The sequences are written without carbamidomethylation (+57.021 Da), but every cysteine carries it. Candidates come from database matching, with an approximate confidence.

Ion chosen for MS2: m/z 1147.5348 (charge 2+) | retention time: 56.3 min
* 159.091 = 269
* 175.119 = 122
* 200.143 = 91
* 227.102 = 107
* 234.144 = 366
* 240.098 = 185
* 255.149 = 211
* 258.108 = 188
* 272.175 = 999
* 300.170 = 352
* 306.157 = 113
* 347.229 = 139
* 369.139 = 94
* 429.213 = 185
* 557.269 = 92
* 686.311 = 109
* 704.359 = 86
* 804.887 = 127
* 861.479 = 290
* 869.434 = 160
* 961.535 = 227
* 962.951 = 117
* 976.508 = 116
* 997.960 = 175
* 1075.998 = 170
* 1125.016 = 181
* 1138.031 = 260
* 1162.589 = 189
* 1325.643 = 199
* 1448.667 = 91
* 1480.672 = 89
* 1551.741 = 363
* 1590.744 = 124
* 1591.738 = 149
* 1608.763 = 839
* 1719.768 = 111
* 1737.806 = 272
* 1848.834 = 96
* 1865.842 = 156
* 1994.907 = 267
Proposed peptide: WIEQEGPEYWDRETQISK (0.99)
PTMs: none
Chemical formula: C103H148N26O34
Calculated monoisotopic mass: 2293.0651 Da
Error: -4.4 ppm
Bond coverage: 11 of 17
Order taken from the database: W1-I2, P7-E8, R12-Q15, S17-K18
Peak assignments:
* 159.091 = 269 <Imm-W>
* 175.119 = 122 <unassigned>
* 200.143 = 91 <unassigned>
* 227.102 = 107 <int(PE)>
* 234.144 = 366 <y2>
* 240.098 = 185 <int(EQ-18)>
* 255.149 = 211 <unassigned>
* 258.108 = 188 <int(EQ)>
* 272.175 = 999 <a2>
* 300.170 = 352 <b2>
* 306.157 = 113 <unassigned>
* 347.229 = 139 <y3>
* 369.139 = 94 <unassigned>
* 429.213 = 185 <b3>
* 557.269 = 92 <b4>
* 686.311 = 109 <b5>
* 704.359 = 86 <unassigned>
* 804.887 = 127 <y13(2+)>
* 861.479 = 290 <y7>
* 869.434 = 160 <unassigned>
* 961.535 = 227 <unassigned>
* 962.951 = 117 <unassigned>
* 976.508 = 116 <y8>
* 997.960 = 175 <y16(2+)>
* 1075.998 = 170 <unassigned>
* 1125.016 = 181 <unassigned>
* 1138.031 = 260 <unassigned>
* 1162.589 = 189 <y9>
* 1325.643 = 199 <y10>
* 1448.667 = 91 <unassigned>
* 1480.672 = 89 <unassigned>
* 1551.741 = 363 <y12>
* 1590.744 = 124 <y13-18>
* 1591.738 = 149 <y13-17>
* 1608.763 = 839 <y13>
* 1719.768 = 111 <unassigned>
* 1737.806 = 272 <y14>
* 1848.834 = 96 <y15-17>
* 1865.842 = 156 <unassigned>
* 1994.907 = 267 <y16>

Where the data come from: Taxon: Homo sapiens. Experimental condition: clinical group: rheumatoid arthritis; material: CD8+ T cells; method: LC-MS/MS Q Exactive. Precursors were fragmented using HCD.